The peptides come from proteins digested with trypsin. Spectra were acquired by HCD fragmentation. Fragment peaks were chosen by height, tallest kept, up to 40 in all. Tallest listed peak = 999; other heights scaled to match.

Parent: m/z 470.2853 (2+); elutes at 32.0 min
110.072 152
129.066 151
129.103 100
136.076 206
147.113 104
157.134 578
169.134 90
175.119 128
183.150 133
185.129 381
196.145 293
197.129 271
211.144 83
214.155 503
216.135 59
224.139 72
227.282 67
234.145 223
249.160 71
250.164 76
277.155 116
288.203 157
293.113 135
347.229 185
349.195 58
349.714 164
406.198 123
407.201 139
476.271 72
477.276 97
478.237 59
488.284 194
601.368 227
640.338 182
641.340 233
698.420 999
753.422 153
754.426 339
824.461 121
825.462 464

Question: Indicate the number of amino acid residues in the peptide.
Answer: 8 amino acid residues.

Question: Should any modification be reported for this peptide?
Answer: Nope.

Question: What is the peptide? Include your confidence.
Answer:
  QIPLAELR | high

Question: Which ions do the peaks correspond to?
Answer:
  698.42 y6
  214.16 a2
  601.37 y5
  488.28 y4
  349.71 y6++
  288.20 y2
  175.12 y1
  224.14 b2-H2O

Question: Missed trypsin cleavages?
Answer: The peptide contains none.

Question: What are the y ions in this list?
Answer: y1, y2, y4, y5 and y6.

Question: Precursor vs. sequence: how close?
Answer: The calculated m/z comes out at 470.2847, for an error of +1.2 ppm.

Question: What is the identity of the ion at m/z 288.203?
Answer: Assignment for m/z 288.203: y2, i.e. the last 2 residues (LR), charge 1+.